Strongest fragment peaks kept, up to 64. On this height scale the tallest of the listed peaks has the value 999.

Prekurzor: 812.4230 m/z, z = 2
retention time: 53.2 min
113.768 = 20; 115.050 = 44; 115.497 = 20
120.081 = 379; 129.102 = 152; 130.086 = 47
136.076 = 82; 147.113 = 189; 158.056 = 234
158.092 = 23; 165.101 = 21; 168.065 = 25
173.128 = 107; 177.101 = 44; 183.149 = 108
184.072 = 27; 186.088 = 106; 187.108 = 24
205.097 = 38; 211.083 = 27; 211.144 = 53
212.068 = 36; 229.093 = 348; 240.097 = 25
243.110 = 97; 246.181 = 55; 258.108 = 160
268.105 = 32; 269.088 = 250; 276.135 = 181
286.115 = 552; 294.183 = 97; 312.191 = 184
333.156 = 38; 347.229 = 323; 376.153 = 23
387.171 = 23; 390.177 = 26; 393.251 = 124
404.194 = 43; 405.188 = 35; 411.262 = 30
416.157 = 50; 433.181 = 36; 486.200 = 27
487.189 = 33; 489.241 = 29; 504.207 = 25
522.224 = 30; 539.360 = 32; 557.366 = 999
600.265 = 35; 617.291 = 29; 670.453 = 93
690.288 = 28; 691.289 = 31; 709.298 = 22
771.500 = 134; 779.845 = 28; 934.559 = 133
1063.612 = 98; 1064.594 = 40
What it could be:
  (+43.01)-NAGFQEYTIPITVK 0.99
Calculated monoisotopic mass: 1622.8304 Da
Precursor error: +0.6 ppm
Backbone bonds with an ion: 12 of 13
Source protein: Desmocollin-3 (DSC3, Q14574)
Fragment annotation: 120.081 immonium F, 129.102 y1-18, 130.086 y1-17, 136.076 immonium Y, 147.113 y1, 158.056 b1, 177.101 internal GF-28, 183.149 internal IP-28, 205.097 internal GF, 211.083 b2-18, 211.144 internal IP, 212.068 b2-17, 229.093 b2, 240.097 internal QE-18, 246.181 y2, 258.108 internal QE, 268.105 b3-18, 269.088 b3-17, 276.135 internal FQ, 286.115 b3, 294.183 internal TIP-18, 312.191 internal TIP, 333.156 internal GFQ, 347.229 y3, 404.194 internal AGFQ, 405.188 a4, 411.262 internal PITV, 416.157 b4-17, 433.181 b4, 522.224 internal QEYT, 539.360 y5-18, 557.366 y5, 670.453 y6, 690.288 b6, 771.500 y7, 934.559 y8, 1063.612 y9

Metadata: The sample originates from Homo sapiens. Experimental condition: material: lung tissue; clinical group: lung squamous cell carcinoma tumor; method: label-free LC-MS/MS, Q Exactive, basic reversed-phase fractionation; fraction: bRPLC fraction 11. Cleaved with trypsin. Fragmentation method: HCD.